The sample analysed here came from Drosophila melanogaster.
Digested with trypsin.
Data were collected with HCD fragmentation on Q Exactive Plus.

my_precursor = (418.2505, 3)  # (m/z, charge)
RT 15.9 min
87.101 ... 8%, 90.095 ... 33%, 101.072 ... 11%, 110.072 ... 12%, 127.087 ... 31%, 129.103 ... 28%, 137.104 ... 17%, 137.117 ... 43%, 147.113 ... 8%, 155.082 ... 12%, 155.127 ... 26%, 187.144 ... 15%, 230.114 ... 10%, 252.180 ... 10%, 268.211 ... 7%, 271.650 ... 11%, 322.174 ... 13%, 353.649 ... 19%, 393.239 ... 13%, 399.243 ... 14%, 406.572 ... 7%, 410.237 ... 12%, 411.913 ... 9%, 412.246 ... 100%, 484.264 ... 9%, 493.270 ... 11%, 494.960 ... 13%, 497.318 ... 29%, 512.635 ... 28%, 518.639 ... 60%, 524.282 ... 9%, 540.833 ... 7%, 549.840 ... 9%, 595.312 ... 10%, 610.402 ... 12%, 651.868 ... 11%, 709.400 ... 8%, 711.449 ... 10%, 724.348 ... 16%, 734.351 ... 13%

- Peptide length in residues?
  Peptide length = 11 residues.

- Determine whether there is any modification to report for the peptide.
  Affirmative: a heavy SILAC label on K4 and a heavy SILAC label on K11.

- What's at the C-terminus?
  Lysine (K).

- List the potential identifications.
  GPNK[Label:13C(6)15N(2)]HTITQIK[Label:13C(6)15N(2)] [high, 99%]

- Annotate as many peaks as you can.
  immonium Q at 101.072; immonium H at 110.072; a2 at 127.087; y1-H2O at 137.117; b2 at 155.082; y1 at 155.127; internal TQ at 230.114; y2 at 268.211; b5^2 at 271.650; b6^2 at 322.174; y10^3 at 399.243; p-H2O^3 at 412.246; b9-H2O^2 at 484.264; b9^2 at 493.270; y4 at 497.318; b5-H2O at 524.282; y9-H2O^2 at 540.833; y9^2 at 549.840; y5 at 610.402; y6 at 711.449